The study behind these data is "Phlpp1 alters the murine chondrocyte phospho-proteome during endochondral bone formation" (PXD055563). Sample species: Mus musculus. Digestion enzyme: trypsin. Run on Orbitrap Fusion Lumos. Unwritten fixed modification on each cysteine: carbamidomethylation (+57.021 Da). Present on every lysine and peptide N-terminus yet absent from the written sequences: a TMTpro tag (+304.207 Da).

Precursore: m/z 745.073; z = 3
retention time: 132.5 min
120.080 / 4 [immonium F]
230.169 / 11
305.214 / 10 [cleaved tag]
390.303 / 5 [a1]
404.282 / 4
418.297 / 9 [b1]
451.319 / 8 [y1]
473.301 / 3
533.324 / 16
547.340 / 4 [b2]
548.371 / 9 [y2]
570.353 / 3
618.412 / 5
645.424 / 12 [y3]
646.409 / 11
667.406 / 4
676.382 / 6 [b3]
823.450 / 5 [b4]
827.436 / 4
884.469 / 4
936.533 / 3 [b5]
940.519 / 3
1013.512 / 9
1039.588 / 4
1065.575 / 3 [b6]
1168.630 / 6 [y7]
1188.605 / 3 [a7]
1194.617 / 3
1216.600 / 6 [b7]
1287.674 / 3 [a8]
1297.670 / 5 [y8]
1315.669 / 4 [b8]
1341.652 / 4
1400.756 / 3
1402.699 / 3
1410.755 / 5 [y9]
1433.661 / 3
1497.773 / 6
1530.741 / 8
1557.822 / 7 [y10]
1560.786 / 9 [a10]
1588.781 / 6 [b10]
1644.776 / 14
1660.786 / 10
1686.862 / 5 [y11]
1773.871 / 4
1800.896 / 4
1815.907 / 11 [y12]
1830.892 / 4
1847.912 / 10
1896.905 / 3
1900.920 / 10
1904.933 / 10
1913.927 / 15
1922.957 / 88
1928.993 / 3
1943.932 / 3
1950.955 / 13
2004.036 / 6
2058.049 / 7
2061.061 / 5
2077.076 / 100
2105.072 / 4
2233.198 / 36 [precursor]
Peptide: IEEFLEEVLCPPK with a sodium ion in place of a proton (+21.982 Da); the site is not settled, very likely, 90%
Protein: Chloride intracellular channel protein 4 (Clic4, Q9QYB1); Taxon: Mus musculus